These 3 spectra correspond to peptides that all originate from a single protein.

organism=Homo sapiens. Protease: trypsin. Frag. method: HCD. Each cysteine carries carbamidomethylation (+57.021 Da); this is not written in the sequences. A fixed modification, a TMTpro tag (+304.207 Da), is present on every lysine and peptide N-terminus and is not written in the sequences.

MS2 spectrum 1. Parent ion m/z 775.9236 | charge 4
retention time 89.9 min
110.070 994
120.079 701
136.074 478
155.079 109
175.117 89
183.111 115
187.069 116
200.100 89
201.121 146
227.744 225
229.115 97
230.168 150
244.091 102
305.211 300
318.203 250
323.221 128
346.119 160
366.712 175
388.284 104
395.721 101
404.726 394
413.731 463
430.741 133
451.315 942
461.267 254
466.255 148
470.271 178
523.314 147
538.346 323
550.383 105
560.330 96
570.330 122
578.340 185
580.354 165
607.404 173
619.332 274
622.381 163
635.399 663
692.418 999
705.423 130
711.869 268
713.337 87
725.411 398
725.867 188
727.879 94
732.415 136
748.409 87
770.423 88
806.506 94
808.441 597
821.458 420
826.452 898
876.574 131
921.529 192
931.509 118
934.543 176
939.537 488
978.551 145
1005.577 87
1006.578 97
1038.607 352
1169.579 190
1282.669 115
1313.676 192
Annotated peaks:
451.315,y1 +K
538.346,y2 +S
635.399,y3 +P
318.203,y3^2+
692.418,y4 +G
821.458,y5 +E
934.543,y6 +I
1005.577,y7 +A
578.340,b3 +TAT
725.411,b4 +F
826.452,b5 +T
939.537,b6 +I
1038.607,b7 +V
560.330,b3-H2O
808.441,b5-H2O
921.529,b6-H2O
155.079,int(GP)
183.111,int(VT-H2O)
187.069,int(DA)
201.121,int(VT)
229.115,int(LD)
244.091,int(DAG)
346.119,int(TED)
461.267,int(FTIV)
120.079,F immonium
305.211,cleaved tag
1006.578,y7 M+1
Match: TATFTIVTEDAGEGGLDLAIEGPSK - firm, 99%

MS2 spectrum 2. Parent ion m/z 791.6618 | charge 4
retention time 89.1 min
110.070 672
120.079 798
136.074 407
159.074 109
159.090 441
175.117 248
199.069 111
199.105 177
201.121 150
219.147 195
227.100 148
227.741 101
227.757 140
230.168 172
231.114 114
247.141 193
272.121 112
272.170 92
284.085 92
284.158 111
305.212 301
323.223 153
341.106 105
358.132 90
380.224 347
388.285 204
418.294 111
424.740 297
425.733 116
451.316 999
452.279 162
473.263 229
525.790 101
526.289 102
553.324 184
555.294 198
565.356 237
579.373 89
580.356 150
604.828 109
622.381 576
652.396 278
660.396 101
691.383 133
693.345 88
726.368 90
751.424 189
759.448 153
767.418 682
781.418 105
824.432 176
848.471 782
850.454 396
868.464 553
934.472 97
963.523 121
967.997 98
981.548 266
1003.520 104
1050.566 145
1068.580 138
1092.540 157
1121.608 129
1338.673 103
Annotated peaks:
451.316,y1 +K
565.356,y2 +N
622.381,y3 +G
751.424,y4 +E
848.471,y5 +P
424.740,y5^2+
1092.540,y7 +ED
1338.673,y9 +FV
452.279,b1 +F
553.324,b2 +T
652.396,b3 +V
767.418,b4 +D
868.464,b5 +T
981.548,b6 +I
1068.580,b7 +S
850.454,b5-H2O
1050.566,b7-H2O
1121.608,b8-H2O
159.074,int(SA)
199.105,int(PE-CO)
201.121,int(TV)
219.147,int(VF-CO)
227.100,int(PE)
231.114,int(VM)
247.141,int(VF)
272.121,int(GDV)
358.132,int(GQGD)
120.079,F immonium
305.212,cleaved tag
Match: FTVDTISAGQGDVMVFVEDPEGNK - firm, 99%

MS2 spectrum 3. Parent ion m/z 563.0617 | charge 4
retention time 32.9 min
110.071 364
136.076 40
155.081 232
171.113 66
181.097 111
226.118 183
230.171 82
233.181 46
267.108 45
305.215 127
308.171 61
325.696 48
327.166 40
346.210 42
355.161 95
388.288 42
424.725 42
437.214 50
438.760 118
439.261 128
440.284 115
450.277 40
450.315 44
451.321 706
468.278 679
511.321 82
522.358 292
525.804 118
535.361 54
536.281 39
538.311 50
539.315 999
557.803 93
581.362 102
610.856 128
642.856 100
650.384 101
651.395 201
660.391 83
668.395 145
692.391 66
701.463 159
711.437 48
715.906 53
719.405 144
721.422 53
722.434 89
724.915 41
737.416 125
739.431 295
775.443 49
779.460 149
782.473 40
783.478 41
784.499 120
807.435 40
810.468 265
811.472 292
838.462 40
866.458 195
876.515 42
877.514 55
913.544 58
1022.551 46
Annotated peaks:
451.321,y1 +K
701.463,y3 +HI
557.803,y6^2+ +HEM[Oxidation]
642.856,y8^2+ +GL
692.391,y9^2+ +V
807.435,y11^2+ +TE
468.278,b1 +Y
539.315,b2 +A
737.416,b4 +PT
866.458,b5 +E
1022.551,b7 +VG
784.499,y4-CH4SO
913.544,y5-CH4SO
525.804,y6-CH4SO^2+
610.856,y8-CH4SO^2+
660.391,y9-CH4SO^2+
719.405,b4-H2O
440.284,a1
511.321,a2
838.462,a5
171.113,int(GL)
267.108,int(HE)
308.171,int(GLH)
437.214,int(GLHE)
110.071,H immonium
136.076,Y immonium
305.215,cleaved tag
Match: YAPTEVGLHEM[Oxidation]HIK - firm, 99%

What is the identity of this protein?
Filamin-B (FLNB, O75369).